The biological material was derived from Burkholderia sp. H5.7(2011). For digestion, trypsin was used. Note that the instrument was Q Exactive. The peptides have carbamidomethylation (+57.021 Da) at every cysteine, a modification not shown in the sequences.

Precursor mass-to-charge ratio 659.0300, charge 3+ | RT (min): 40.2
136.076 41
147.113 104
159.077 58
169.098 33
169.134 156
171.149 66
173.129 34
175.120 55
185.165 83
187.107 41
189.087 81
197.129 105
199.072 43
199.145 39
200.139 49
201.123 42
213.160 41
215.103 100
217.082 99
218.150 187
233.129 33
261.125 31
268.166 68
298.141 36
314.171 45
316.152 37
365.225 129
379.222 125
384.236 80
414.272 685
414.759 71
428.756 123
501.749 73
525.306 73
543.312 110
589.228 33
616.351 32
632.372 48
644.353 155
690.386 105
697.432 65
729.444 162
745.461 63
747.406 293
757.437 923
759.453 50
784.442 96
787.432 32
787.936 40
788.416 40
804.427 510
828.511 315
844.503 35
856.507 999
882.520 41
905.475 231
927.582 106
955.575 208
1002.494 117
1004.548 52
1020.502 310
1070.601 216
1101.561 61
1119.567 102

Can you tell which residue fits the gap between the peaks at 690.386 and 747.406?
The interval measures 57.020 and matches glycine (G), residue mass 57.021.

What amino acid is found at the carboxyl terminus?
Lysine, K.

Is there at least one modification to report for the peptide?
Nope.

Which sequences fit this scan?
VGARPYLVVDTGGFEPVAK (firm)

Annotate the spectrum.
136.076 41 immonium Y
147.113 104 y1
159.077 58 internal-TG
169.098 33 ?
169.134 156 internal-PV-CO
171.149 66 internal-VV-CO
173.129 34 ?
175.120 55 ?
185.165 83 internal-LV-CO
187.107 41 internal-VD-CO
189.087 81 internal-DT-CO
197.129 105 internal-PV
199.072 43 internal-DT-H2O
199.145 39 internal-VV
200.139 49 a3
201.123 42 y2-NH3
213.160 41 internal-LV
215.103 100 internal-VD
217.082 99 internal-DT
218.150 187 y2
233.129 33 internal-PY-CO
261.125 31 internal-PY
268.166 68 internal-PVA
298.141 36 internal-VDT-H2O
314.171 45 internal-VVD
316.152 37 internal-VDT
365.225 129 ?
379.222 125 b7++
384.236 80 b4
414.272 685 y4
414.759 71 ?
428.756 123 b8++
501.749 73 y10-H2O++
525.306 73 y5-H2O
543.312 110 y5
589.228 33 ?
616.351 32 ?
632.372 48 ?
644.353 155 b6
690.386 105 y6
697.432 65 ?
729.444 162 a7
745.461 63 ?
747.406 293 y7
757.437 923 b7
759.453 50 ?
784.442 96 ?
787.432 32 ?
787.936 40 ?
788.416 40 ?
804.427 510 y8
828.511 315 a8
844.503 35 ?
856.507 999 b8
882.520 41 ?
905.475 231 y9
927.582 106 a9
955.575 208 b9
1002.494 117 y10-H2O
1004.548 52 ?
1020.502 310 y10
1070.601 216 b10
1101.561 61 y11-H2O
1119.567 102 y11

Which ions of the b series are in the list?
b4, b6, b7, b8, b9 and b10.